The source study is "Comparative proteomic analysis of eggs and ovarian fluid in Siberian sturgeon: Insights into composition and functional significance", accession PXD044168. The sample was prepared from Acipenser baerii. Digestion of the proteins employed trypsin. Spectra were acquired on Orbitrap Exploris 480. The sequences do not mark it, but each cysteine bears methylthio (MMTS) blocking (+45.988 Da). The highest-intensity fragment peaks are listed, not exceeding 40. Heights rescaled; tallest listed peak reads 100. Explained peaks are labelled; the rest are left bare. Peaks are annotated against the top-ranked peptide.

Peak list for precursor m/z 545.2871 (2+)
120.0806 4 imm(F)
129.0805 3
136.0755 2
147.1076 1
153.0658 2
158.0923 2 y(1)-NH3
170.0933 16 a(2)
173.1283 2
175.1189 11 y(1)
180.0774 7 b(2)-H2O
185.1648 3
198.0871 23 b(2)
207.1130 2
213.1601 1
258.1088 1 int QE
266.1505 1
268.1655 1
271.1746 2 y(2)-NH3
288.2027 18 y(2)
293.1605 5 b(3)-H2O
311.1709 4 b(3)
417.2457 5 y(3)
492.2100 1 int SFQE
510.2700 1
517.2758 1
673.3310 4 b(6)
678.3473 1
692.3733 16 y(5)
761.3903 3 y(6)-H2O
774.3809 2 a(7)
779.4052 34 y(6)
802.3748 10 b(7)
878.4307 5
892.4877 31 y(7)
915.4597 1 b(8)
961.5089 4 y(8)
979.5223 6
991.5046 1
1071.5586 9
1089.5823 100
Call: QS[-18.0106]LSFQEIR
Confidence: fair, 75%